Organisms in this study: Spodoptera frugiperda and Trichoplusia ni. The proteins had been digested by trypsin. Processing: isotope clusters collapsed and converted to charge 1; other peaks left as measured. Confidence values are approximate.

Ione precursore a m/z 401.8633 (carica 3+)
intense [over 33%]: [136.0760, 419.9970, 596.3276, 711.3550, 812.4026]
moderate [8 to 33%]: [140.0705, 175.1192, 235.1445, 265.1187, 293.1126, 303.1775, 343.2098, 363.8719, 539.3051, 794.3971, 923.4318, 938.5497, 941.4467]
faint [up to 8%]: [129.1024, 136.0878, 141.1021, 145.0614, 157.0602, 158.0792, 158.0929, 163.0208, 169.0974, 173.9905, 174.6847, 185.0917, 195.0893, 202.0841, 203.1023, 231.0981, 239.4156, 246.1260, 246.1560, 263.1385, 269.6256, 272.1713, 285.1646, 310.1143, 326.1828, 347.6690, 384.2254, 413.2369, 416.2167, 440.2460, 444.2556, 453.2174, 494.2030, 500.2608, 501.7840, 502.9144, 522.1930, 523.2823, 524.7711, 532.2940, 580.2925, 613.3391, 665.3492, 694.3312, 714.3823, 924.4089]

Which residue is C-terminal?
R (arginine).

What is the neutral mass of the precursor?
It is 1202.568 Da, since (m/z − 1.00728) × 3 gives that value.

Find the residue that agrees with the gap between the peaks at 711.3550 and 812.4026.
The peaks are 101.0476 apart, matching threonine (T) with residue mass 101.0477.

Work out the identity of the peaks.
136.0760 [immonium Y], 158.0929 [y1-NH3], 175.1192 [y1], 195.0893 [internal GH], 203.1023 [internal ET-CO], 231.0981 [internal ET], 235.1445 [a2], 263.1385 [b2], 265.1187 [internal YE-CO], 293.1126 [internal YE], 303.1775 [y2], 310.1143 [internal N[Deamidated]GH], 347.6690 [y6-NH3^2], 539.3051 [y4], 596.3276 [y5], 694.3312 [y6-NH3], 711.3550 [y6], 794.3971 [y7-H2O], 812.4026 [y7], 923.4318 [y8-H2O], 941.4467 [y8]

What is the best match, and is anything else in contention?
VYETN[Deamidated]GHVQR (prob. 0.99)